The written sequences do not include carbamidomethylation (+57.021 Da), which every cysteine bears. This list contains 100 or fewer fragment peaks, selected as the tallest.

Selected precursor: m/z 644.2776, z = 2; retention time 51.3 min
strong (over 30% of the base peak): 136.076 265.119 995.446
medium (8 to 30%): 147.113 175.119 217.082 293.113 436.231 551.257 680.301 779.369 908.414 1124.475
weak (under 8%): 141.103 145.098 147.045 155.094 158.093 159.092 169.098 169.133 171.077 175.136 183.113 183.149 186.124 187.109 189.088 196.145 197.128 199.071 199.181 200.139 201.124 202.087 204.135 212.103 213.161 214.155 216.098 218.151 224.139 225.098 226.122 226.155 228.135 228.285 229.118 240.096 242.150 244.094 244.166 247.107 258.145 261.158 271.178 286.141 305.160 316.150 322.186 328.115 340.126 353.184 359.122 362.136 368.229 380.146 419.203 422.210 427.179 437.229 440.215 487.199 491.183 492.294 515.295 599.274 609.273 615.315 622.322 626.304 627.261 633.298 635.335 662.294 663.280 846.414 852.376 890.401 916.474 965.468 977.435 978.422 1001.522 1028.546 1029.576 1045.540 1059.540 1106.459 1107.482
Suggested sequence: YESEVEDNFR
Assignment confidence: 0.99
Molecular formula: C55H78N14O22 | Calculated monoisotopic mass: 1286.5415 Da | Intensity explained: 71% | Cleavages seen: 9 of 9 | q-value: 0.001 | Source protein: Fibroinase (Q6T9Z7) | Residues: 38-47 | Protein's organism: Bombyx mori | Termini: one end was not made by the enzyme | Order taken from the database: none
What each peak is:
136.076: immonium Y
158.093: y1-17
175.119: y1
189.088: int ES-28
199.071: int ES-18
201.124: int EV-28
217.082: int ES
229.118: int EV
265.119: a2
293.113: b2
305.160: y2-17
316.150: int SEV
322.186: y2
359.122: int EDN
362.136: b3-18
380.146: b3
419.203: y3-17
436.231: y3
491.183: b4-18
551.257: y4
662.294: y5-18
663.280: y5-17
680.301: y5
779.369: y6
890.401: y7-18
908.414: y7
977.435: y8-18
978.422: y8-17
995.446: y8
1124.475: y9

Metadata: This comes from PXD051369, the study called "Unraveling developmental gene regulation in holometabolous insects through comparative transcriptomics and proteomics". Origin (species): Bombyx mori. Recorded for this sample: material: whole animal; time: egg, freshly laid (white); stage: egg. The protein sample was treated with trypsin for digestion. Note that the data were acquired on Orbitrap Exploris 480 with HCD fragmentation.